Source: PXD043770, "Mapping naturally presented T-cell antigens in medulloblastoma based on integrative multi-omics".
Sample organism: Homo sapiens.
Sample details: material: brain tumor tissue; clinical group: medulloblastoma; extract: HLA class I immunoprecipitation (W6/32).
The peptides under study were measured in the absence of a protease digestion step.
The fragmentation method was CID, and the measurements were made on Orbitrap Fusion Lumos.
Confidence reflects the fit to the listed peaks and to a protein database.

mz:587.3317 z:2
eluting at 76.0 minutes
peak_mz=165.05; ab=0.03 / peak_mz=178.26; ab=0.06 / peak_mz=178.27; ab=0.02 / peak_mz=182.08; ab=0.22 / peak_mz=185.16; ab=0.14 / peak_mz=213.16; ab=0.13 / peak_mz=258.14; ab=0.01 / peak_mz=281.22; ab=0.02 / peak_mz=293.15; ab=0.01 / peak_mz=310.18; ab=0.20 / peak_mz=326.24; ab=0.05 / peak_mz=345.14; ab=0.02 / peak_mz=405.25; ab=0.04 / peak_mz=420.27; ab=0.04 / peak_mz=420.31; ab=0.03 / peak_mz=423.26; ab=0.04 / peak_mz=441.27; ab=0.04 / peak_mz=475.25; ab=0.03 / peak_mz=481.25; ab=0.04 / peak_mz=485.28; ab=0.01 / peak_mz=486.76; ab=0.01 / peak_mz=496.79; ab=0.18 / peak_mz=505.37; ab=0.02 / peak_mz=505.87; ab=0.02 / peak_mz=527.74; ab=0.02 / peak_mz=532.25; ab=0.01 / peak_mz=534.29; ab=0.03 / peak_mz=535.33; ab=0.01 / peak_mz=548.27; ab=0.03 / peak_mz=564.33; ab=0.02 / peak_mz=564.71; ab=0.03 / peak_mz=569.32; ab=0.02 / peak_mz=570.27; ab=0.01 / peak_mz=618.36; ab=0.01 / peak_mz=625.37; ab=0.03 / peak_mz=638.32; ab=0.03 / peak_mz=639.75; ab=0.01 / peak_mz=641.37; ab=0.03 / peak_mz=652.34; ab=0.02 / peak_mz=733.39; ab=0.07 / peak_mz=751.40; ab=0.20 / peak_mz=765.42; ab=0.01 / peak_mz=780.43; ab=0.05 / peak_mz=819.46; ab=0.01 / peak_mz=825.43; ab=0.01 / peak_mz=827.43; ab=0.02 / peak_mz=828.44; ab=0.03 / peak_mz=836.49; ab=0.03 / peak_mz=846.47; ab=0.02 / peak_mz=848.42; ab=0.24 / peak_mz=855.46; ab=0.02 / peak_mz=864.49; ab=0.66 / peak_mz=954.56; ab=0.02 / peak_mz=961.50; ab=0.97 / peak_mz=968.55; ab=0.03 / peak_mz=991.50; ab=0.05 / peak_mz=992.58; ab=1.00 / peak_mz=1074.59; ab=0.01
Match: VIIDFYLKY, 99%
Modified residues: none
Share of listed intensity explained: 83%
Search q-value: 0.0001
Measured neutral mass: 1172.649 Da
Annotation:
| m/z | ion |
|---|---|
| 992.58 | b8+ |
| 961.50 | y7+ |
| 864.49 | b7+ |
| 848.42 | y6+ |
| 182.08 | y1+ |
| 310.18 | y2+ |
| 751.40 | b6+ |
| 496.79 | b8++ |
| 185.16 | a2+ |
| 213.16 | b2+ |
| 733.39 | y5+ |
| 326.24 | b3+ |
| 423.26 | y3+ |
| 481.25 | y7++ |
| 441.27 | b4+ |
| 405.25 | y3-H2O+ |
| 836.49 | a7+ |
| 846.47 | b7-H2O+ |
| 1074.59 | y8+ |
| 293.15 | y2-NH3+ |